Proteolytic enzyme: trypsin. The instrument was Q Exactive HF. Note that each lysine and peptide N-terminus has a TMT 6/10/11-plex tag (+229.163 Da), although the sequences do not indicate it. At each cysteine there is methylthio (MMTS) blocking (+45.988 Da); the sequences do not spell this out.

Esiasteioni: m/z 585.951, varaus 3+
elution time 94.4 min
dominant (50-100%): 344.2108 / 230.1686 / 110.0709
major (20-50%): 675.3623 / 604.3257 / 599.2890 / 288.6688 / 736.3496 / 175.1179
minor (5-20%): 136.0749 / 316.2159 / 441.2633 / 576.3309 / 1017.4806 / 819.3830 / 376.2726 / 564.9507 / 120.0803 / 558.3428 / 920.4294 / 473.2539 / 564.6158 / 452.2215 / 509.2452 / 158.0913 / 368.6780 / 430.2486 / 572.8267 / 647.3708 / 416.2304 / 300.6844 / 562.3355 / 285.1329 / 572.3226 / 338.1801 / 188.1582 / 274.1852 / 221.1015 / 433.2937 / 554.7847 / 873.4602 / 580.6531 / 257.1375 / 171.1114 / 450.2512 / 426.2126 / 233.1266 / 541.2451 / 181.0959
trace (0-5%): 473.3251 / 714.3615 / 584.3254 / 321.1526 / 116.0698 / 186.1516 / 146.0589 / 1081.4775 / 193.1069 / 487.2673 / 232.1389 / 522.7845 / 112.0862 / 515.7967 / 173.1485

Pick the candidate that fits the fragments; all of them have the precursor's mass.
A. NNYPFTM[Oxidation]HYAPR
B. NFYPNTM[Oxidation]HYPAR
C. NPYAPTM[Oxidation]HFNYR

Result: C, NPYAPTM[Oxidation]HFNYR.

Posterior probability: 0.99
Identified fragments:
110.07,Imm-H
112.09,Imm-R-NH3
120.08,Imm-F
136.07,Imm-Y
158.09,y1-NH3
175.12,y1
230.17,cleaved tag
257.14,HF-CO internal
285.13,HF internal
316.22,a1
321.15,y2-NH3
338.18,y2
344.21,b1
368.68,y5 2+
441.26,b2
452.22,y3
509.25,y8-CH4SO 2+
541.25,y8 2+
564.62,prec-CH4SO 3+
564.95,prec-CH4SO 3+ isotope
576.33,a3
599.29,y4
604.33,b3
647.37,a4
675.36,b4
736.35,y5
819.38,y6-CH4SO
873.46,b6
920.43,y7-CH4SO
1017.48,y8-CH4SO
1081.48,y8